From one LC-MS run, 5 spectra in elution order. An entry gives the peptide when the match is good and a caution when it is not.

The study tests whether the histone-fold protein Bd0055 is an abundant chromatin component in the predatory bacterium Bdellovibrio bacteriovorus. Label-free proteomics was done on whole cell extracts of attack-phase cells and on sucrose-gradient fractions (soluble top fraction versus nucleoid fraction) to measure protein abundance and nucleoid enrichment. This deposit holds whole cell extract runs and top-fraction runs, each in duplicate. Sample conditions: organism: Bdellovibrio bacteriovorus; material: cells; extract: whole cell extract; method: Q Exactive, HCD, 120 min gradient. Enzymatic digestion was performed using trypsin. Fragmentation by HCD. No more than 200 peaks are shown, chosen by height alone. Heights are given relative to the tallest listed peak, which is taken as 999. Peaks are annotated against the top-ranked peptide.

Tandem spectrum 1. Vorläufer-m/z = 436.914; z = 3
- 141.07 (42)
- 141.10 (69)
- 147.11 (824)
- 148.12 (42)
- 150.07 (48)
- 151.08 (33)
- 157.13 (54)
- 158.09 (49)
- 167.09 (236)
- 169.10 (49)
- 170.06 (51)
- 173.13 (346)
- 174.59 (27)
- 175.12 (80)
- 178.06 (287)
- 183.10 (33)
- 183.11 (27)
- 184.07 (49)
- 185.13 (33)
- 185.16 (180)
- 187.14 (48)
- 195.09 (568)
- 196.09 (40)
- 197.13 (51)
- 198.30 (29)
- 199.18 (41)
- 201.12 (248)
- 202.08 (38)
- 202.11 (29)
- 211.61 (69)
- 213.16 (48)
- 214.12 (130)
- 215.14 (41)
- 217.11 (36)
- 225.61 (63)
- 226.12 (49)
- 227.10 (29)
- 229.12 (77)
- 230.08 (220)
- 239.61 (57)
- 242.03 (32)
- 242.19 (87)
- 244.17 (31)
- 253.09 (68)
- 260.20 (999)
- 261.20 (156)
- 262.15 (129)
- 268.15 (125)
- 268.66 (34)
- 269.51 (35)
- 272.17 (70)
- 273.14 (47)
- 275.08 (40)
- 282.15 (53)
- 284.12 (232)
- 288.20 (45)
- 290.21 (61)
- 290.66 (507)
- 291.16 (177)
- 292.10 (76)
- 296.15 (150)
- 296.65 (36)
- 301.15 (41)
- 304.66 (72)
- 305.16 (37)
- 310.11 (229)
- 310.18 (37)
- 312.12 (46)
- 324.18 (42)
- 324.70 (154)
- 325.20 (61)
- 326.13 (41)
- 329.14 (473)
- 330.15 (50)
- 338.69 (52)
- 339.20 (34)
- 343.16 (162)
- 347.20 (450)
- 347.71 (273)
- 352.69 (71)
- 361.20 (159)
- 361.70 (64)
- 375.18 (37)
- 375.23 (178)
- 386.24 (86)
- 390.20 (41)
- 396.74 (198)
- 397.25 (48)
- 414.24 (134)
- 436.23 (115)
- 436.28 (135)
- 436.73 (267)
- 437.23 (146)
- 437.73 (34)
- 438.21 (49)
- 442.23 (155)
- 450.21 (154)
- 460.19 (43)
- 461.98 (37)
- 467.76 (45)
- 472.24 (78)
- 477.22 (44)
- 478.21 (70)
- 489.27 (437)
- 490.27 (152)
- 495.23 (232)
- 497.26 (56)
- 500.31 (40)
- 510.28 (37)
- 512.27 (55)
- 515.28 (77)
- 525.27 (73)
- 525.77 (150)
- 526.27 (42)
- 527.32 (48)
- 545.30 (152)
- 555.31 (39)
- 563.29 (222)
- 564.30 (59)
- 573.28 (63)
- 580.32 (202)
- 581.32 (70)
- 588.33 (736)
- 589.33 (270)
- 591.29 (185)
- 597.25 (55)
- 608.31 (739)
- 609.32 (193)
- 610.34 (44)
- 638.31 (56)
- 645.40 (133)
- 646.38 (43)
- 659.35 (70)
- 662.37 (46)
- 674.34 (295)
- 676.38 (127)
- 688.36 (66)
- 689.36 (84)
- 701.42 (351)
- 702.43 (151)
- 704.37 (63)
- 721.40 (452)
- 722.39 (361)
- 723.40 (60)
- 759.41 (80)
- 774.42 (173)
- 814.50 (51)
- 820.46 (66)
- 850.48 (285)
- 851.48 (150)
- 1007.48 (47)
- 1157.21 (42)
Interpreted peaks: 147.11 [y1] | 148.12 [y1 isotope] | 167.09 [a2] | 185.16 [internal-LV-CO] | 195.09 [b2] | 196.09 [b2 isotope] | 201.12 [internal-DL-CO] | 202.08 [internal-ND-CO] | 213.16 [internal-LV] | 214.12 [internal-VN] | 229.12 [internal-DL] | 230.08 [internal-ND] | 239.61 [b4-NH3(2+)] | 242.19 [y2-H2O] | 253.09 [internal-HD] | 260.20 [y2] | 261.20 [y2 isotope] | 292.10 [b3-H2O] | 296.15 [b5-NH3(2+)] | 296.65 [b5-NH3(2+) isotope] | 301.15 [internal-DK[Carbamidomethyl]] | 304.66 [b5(2+)] | 305.16 [b5(2+) isotope] | 310.11 [b3] | 329.14 [internal-VND] | 330.15 [internal-VND isotope] | 343.16 [internal-NDL] | 352.69 [b6-NH3(2+)] | 361.20 [b6(2+)] | 361.70 [b6(2+) isotope] | 375.23 [y3] | 414.24 [internal-DK[Carbamidomethyl]L] | 438.21 [internal-HDK[Carbamidomethyl]] | 442.23 [internal-LVND] | 467.76 [b8(2+)] | 472.24 [y4-NH3] | 477.22 [b4-H2O] | 478.21 [b4-NH3] | 489.27 [y4] | 495.23 [b4] | 500.31 [y8(2+)] | 525.27 [b9(2+)] | 527.32 [internal-DK[Carbamidomethyl]LL] | 580.32 [a5] | 581.32 [a5 isotope] | 588.33 [y5] | 589.33 [y5 isotope] | 591.29 [b5-NH3] | 608.31 [b5] | 609.32 [b5 isotope] | 701.42 [y6] | 702.43 [y6 isotope] | 704.37 [b6-NH3] | 721.40 [b6] | 814.50 [y7] | 820.46 [b7]
Best hit: GHDK[Carbamidomethyl]LLVNDLK - 75%; else other - 25%

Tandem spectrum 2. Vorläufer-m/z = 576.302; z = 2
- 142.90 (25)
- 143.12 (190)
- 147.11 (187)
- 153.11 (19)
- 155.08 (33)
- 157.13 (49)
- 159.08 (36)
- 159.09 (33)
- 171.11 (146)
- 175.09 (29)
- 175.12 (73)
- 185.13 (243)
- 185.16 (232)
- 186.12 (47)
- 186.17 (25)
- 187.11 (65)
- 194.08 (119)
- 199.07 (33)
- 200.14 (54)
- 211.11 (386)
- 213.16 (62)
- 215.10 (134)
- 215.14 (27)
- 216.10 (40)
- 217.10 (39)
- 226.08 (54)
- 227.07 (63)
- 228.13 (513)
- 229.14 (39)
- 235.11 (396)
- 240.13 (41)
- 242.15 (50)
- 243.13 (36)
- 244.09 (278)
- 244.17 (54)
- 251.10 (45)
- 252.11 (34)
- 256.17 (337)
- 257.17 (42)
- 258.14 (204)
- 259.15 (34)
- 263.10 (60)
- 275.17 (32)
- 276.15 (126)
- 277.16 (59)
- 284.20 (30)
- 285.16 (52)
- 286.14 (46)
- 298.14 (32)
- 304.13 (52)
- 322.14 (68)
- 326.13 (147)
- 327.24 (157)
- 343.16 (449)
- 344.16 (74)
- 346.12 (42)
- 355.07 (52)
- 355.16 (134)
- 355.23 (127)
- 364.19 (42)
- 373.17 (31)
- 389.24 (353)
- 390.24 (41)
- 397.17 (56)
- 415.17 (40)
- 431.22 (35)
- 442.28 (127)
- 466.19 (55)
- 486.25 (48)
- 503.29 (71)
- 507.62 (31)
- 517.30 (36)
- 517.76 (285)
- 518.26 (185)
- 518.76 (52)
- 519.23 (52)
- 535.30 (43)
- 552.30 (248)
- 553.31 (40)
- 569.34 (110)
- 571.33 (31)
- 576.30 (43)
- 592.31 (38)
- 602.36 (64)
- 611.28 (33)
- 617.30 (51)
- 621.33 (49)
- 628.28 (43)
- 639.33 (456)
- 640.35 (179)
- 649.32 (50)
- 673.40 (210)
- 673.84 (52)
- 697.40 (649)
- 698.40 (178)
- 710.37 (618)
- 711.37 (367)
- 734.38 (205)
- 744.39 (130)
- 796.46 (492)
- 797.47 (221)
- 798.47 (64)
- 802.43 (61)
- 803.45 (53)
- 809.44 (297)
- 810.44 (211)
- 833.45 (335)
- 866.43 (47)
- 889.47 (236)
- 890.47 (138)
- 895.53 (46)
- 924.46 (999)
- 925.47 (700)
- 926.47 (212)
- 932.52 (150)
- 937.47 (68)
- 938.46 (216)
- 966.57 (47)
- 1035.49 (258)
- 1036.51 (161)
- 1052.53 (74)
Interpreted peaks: 143.12 [internal-VA-CO] | 147.11 [y1] | 159.08 [internal-AS] | 171.11 [internal-VA] | 187.11 [internal-DV-CO] | 200.14 [a2] | 211.11 [b2-NH3] | 215.10 [internal-DV] | 215.14 [internal-LE-CO] | 216.10 [internal-QD-CO] | 228.13 [b2] | 229.14 [b2 isotope] | 243.13 [internal-LE] | 244.09 [internal-QD] | 251.10 [internal-SY] | 258.14 [y2-H2O] | 259.15 [y2-H2O isotope] | 276.15 [y2] | 277.16 [internal-YL] | 286.14 [internal-DVA] | 304.13 [internal-ASY-H2O] | 322.14 [internal-ASY] | 326.13 [b3-NH3] | 343.16 [b3] | 344.16 [b3 isotope] | 364.19 [internal-SYL] | 373.17 [internal-DVAS] | 389.24 [y3] | 390.24 [y3 isotope] | 517.76 [y9-H2O(2+)] | 518.26 [y9-H2O(2+) isotope] | 518.76 [y9-H2O(2+) 2nd isotope] | 552.30 [y4] | 553.31 [y4 isotope] | 639.33 [y5] | 710.37 [y6] | 711.37 [y6 isotope] | 809.44 [y7] | 810.44 [y7 isotope] | 924.46 [y8] | 925.47 [y8 isotope] | 926.47 [y8 2nd isotope] | 1035.49 [y9-NH3]
Best hit: VQDVASYLEK - 99%
PTMs: none | Formula: C51H82N12O18 | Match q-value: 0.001 | Organism: Bdellovibrio bacteriovorus | Specificity: one end was not made by the enzyme

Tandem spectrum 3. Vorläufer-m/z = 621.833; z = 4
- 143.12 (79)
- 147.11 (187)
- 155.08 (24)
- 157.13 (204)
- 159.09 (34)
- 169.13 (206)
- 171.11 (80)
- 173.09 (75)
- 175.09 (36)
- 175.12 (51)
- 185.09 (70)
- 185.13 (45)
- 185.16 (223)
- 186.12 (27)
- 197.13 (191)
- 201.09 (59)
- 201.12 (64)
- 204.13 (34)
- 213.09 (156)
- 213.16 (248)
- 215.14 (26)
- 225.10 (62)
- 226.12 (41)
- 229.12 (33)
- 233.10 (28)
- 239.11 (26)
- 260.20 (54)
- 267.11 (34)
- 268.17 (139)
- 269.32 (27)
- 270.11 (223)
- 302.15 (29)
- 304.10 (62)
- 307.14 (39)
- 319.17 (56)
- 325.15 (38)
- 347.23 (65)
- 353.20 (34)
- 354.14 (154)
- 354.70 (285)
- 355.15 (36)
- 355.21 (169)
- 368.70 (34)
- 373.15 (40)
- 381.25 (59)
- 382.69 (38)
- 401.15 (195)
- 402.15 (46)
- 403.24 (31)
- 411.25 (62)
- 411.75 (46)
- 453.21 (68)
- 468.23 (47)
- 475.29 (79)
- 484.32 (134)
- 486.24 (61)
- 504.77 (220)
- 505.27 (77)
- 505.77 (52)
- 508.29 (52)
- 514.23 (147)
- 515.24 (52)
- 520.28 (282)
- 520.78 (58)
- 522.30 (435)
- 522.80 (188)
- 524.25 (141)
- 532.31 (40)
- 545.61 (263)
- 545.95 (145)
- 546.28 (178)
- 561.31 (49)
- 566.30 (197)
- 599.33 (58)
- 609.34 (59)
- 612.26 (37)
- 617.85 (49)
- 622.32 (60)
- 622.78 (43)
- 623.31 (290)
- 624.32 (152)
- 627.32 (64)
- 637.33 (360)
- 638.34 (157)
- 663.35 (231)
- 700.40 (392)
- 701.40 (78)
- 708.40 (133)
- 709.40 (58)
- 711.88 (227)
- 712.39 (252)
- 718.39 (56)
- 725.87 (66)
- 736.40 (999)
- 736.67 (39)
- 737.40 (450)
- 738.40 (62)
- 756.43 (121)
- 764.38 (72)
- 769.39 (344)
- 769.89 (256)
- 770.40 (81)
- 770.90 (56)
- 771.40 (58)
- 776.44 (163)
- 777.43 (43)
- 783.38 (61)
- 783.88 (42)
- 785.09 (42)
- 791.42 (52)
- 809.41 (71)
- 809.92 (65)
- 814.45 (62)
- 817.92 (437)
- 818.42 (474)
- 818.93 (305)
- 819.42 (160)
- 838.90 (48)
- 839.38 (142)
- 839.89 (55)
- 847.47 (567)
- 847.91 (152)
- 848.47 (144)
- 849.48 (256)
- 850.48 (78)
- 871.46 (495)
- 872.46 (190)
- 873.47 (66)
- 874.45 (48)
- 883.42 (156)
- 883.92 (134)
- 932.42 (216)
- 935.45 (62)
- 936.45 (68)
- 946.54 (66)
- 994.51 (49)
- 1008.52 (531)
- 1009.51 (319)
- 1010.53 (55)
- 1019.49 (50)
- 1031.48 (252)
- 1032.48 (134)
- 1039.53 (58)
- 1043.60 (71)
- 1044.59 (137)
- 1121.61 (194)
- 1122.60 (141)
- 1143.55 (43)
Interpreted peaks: 143.12 [a2] | 147.11 [y1] | 171.11 [b2] | 185.09 [internal-PD-CO] | 185.16 [internal-VL-CO] | 201.12 [internal-IS] | 213.09 [internal-PD] | 213.16 [internal-VL] | 225.10 [internal-SH] | 226.12 [internal-PQ] | 229.12 [internal-EV] | 239.11 [internal-HE-CO] | 260.20 [y2] | 267.11 [internal-HE] | 270.11 [internal-PDG] | 302.15 [internal-GMI] | 304.10 [internal-DGM] | 319.17 [b6(2+)] | 347.23 [y3] | 354.14 [internal-SHE] | 355.15 [internal-SHE isotope] | 368.70 [b7(2+)] | 401.15 [internal-PDGM] | 402.15 [internal-PDGM isotope] | 453.21 [internal-SHEV] | 475.29 [y4] | 504.77 [y9(2+)] | 505.27 [y9(2+) isotope] | 505.77 [y9(2+) 2nd isotope] | 508.29 [b5] | 514.23 [internal-PDGMI] | 515.24 [internal-PDGMI isotope] | 545.61 [y15(3+)] | 545.95 [y15(3+) isotope] | 546.28 [y15(3+) 2nd isotope] | 561.31 [y10(2+)] | 609.34 [y11-NH3(2+)] | 617.85 [y11(2+)] | 627.32 [internal-PDGMII] | 637.33 [b6] | 638.34 [b6 isotope] | 700.40 [y6] | 701.40 [y6 isotope] | 708.40 [a7] | 709.40 [a7 isotope] | 711.88 [y13(2+)] | 718.39 [b7-H2O] | 736.40 [b7] | 737.40 [b7 isotope] | 738.40 [b7 2nd isotope] | 769.39 [y14(2+)] | 769.89 [y14(2+) isotope] | 770.40 [y14(2+) 2nd isotope] | 770.90 [y14(2+) 3rd isotope] | 809.41 [y15-NH3(2+)] | 809.92 [y15-NH3(2+) isotope] | 814.45 [y7] | 817.92 [y15(2+)] | 818.42 [y15(2+) isotope] | 849.48 [b8] | 850.48 [b8 isotope] | 871.46 [y8] | 872.46 [y8 isotope] | 873.47 [y8 2nd isotope] | 874.45 [y16(2+)] | 946.54 [b9] | 1008.52 [y9] | 1121.61 [y10]
Best hit: LGISHEVLPDGMIIHGNPQQSLK as its M+1 isotope - 99%
PTMs: none | Formula: C109H179N31O33S | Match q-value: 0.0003 | Organism: Bdellovibrio bacteriovorus

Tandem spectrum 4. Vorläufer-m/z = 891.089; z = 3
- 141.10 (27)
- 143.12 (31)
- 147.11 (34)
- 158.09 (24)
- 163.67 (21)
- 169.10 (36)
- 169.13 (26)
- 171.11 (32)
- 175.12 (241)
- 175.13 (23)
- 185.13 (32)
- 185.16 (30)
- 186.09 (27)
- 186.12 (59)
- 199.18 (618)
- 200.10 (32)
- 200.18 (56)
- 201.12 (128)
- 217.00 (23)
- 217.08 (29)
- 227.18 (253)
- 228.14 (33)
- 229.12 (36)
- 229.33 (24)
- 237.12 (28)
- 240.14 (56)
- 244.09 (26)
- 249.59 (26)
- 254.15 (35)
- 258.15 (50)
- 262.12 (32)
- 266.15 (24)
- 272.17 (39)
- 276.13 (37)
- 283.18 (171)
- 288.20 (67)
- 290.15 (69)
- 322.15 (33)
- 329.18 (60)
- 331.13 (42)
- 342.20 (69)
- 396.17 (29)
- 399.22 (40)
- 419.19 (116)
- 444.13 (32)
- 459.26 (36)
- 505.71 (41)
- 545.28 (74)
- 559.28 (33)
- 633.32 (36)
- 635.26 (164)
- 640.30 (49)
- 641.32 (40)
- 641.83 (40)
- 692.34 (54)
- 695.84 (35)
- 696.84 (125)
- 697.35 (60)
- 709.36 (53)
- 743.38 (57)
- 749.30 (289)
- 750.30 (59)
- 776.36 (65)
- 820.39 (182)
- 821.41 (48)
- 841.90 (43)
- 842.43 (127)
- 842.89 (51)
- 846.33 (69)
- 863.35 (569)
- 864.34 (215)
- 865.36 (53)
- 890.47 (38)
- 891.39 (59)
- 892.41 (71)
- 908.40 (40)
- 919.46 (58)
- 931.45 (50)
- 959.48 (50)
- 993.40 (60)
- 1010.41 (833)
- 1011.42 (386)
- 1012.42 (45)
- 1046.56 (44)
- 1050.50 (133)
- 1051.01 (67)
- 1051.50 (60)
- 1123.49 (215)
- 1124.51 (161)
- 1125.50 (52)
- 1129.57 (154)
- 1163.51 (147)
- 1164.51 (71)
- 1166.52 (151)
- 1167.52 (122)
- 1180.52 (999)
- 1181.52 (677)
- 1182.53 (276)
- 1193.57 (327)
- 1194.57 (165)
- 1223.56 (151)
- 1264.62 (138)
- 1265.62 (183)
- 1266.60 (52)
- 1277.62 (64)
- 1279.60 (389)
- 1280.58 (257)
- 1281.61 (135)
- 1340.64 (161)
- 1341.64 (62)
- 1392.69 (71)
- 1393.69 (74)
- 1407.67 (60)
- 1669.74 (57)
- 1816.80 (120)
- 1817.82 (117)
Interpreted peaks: 143.12 [internal-GL-CO] | 158.09 [y1-NH3] | 171.11 [internal-GL] | 175.12 [y1] | 199.18 [a2] | 200.18 [a2 isotope] | 201.12 [internal-LD-CO] | 217.08 [internal-SE] | 227.18 [b2] | 228.14 [internal-QV] | 229.12 [internal-LD] | 262.12 [internal-FN] | 276.13 [internal-FQ] | 283.18 [internal-PK[Carbamidomethyl]] | 290.15 [y2] | 331.13 [internal-NSE] | 342.20 [b3] | 399.22 [b4] | 419.19 [y3] | 505.71 [y8(2+)] | 559.28 [b10(2+)] | 635.26 [y5] | 640.30 [y11(2+)] | 692.34 [internal-PK[Carbamidomethyl]FDF] | 696.84 [b12(2+)] | 697.35 [b12(2+) isotope] | 749.30 [y6] | 750.30 [y6 isotope] | 820.39 [internal-PK[Carbamidomethyl]FDFQ] | 846.33 [y7-NH3] | 863.35 [y7] | 864.34 [y7 isotope] | 993.40 [y8-NH3] | 1010.41 [y8] | 1011.42 [y8 isotope] | 1012.42 [y8 2nd isotope] | 1123.49 [y9] | 1163.51 [y10-NH3] | 1164.51 [y10-NH3 isotope] | 1180.52 [y10] | 1181.52 [y10 isotope] | 1182.53 [y10 2nd isotope] | 1264.62 [b11] | 1265.62 [b11 isotope] | 1279.60 [y11] | 1392.69 [b12] | 1393.69 [b12 isotope] | 1407.67 [y12] | 1669.74 [y14] | 1816.80 [y15] | 1817.82 [y15 isotope]
Best hit: LLDGSSPK[Carbamidomethyl]FDFQVGLFNNSEEDR - 70%; else other - 30%

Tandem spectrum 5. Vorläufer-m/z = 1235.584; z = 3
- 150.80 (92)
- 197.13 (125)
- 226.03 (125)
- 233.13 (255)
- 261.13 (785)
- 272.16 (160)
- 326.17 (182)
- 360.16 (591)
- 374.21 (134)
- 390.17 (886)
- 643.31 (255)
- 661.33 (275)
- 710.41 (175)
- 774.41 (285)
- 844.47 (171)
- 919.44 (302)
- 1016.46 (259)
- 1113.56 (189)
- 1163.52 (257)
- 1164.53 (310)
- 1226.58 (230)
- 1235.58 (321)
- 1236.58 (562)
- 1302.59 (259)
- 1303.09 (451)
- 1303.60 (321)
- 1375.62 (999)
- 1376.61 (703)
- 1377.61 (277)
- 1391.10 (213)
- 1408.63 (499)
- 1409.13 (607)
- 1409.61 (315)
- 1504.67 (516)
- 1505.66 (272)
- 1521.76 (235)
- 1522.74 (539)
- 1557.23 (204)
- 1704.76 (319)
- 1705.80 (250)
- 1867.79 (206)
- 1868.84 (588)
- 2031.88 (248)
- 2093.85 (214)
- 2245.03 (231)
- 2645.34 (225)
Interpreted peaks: 197.13 [b2-CH4SO] | 233.13 [a2] | 261.13 [b2] | 326.17 [b3-CH4SO] | 360.16 [internal-DPF] | 390.17 [b3] | 643.31 [b6-H2O] | 661.33 [b6] | 710.41 [b7-CH4SO] | 774.41 [b7] | 1016.46 [y7] | 1163.52 [y8] | 1164.53 [y8 isotope] | 1302.59 [y20(2+)] | 1303.09 [y20(2+) isotope] | 1303.60 [y20(2+) 2nd isotope] | 1375.62 [y10] | 1376.61 [y10 isotope] | 1377.61 [y10 2nd isotope] | 1408.63 [y22(2+)] | 1409.13 [y22(2+) isotope] | 1504.67 [y11] | 1557.23 [y25(2+)] | 1704.76 [y13] | 1705.80 [b28-NH3(2+)] | 2245.03 [y17]
Best hit: M[Oxidation]LELSAILPDPFDLTYYSIEPDFYHNYYTR as its M+2 isotope - 90%
PTMs: oxidation on M1 | Formula: C174H244N36O52S | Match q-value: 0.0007 | Organism: Bdellovibrio bacteriovorus